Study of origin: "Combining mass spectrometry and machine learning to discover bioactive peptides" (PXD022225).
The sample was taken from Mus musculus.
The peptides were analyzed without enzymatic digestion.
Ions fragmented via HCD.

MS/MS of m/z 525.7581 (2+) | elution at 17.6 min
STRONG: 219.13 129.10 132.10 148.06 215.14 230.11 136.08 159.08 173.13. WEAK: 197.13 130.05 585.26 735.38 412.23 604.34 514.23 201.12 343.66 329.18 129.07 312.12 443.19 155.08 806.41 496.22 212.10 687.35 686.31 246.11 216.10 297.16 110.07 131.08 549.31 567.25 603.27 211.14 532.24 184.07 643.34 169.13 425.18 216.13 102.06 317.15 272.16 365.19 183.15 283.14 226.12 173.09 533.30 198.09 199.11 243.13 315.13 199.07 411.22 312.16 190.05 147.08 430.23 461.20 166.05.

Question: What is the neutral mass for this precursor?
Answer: 1049.502 Da, from (m/z − 1.00728) × 2.

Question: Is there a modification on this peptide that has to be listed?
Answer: No modifications to list.

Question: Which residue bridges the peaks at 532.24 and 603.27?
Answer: gap=71.03; residue=alanine (A); residue mass=71.04

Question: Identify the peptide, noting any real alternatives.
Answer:
- TGSSGAAATQSL, secure

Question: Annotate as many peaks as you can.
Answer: 132.10 [y1], 219.13 [y2], 159.08 [b2], 246.11 [b3], 461.20 [b6], 532.24 [b7], 603.27 [b8], 201.12 [y2-18], 329.18 [y3-18], 430.23 [y4-18], 643.34 [y7-18], 315.13 [b4-18], 443.19 [b6-18], 514.23 [b7-18], 585.26 [b8-18], 686.31 [b9-18], 131.08 [a2], 198.09 [int. SGA-18], 216.10 [int. SGA], 317.15 [int. TQS]